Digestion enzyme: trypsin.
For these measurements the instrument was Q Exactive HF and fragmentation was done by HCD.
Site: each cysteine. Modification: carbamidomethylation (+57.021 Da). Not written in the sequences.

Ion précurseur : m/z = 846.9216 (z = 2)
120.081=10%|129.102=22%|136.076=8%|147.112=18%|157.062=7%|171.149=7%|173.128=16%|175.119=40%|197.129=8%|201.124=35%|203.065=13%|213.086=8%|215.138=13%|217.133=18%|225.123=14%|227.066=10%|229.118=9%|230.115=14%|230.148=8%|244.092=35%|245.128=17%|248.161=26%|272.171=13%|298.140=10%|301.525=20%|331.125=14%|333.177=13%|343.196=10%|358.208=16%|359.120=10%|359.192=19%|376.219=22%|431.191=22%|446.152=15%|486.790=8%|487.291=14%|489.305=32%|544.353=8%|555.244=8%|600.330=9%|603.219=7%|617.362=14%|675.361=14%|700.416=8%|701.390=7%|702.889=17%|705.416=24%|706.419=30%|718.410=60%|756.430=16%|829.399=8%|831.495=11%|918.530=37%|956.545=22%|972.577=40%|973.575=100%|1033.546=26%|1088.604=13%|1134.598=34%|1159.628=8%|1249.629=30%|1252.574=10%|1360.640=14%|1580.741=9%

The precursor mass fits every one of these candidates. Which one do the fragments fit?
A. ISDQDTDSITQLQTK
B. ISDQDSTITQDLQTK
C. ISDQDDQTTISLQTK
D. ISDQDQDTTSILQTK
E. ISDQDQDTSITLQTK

ISDQDTDSITQLQTK, listed as A.

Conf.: 0.99
Fragment matches: [(129.102, "y1-H2O"), (147.112, "y1"), (173.128, "a2"), (201.124, "b2"), (230.148, "y2-H2O"), (248.161, "y2"), (298.140, "b3-H2O"), (331.125, "internal-SDQ"), (343.196, "internal-ITQ"), (358.208, "y3-H2O"), (359.120, "internal-DQD"), (359.192, "y3-NH3"), (376.219, "y3"), (446.152, "internal-SDQD"), (489.305, "y4"), (600.330, "y5-NH3"), (617.362, "y5"), (701.390, "y6-NH3"), (718.410, "y6"), (831.495, "y7"), (918.530, "y8"), (1033.546, "y9"), (1134.598, "y10"), (1249.629, "y11")]